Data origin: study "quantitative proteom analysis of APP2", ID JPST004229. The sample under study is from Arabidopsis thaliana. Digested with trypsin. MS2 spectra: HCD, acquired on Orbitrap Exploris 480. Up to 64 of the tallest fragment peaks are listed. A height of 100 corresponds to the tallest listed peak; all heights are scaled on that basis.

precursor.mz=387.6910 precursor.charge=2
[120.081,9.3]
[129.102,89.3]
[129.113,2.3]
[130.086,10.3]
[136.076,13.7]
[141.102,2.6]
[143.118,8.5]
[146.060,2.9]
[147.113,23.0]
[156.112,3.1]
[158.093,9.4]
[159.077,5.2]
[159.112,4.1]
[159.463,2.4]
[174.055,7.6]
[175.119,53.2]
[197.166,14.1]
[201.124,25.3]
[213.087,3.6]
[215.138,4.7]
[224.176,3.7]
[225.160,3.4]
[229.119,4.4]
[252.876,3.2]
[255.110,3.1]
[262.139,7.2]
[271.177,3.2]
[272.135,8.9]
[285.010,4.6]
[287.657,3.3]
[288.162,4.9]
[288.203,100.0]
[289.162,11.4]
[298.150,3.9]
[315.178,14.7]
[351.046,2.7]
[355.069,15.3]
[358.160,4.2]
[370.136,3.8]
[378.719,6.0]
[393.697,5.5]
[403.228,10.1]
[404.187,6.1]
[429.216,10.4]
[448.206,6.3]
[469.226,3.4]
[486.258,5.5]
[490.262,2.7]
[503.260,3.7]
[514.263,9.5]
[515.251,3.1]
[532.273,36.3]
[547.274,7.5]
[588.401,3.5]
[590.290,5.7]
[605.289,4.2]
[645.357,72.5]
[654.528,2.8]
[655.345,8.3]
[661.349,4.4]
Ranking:
  [+42.0106]-AASVDNR 90%
Elemental formula: C30H51N11O13
Calculated mass: 773.3668 Da
Cleavages seen: 5 of 6
Precursor neutral mass: 773.367 Da
Stretches of unproven order: A1-A2
Peak annotations:
129.113 → imm(R)
158.093 → y1-NH3
175.119 → y1
272.135 → y2-NH3
289.162 → y2
404.187 → y3
503.260 → y4
590.290 → y5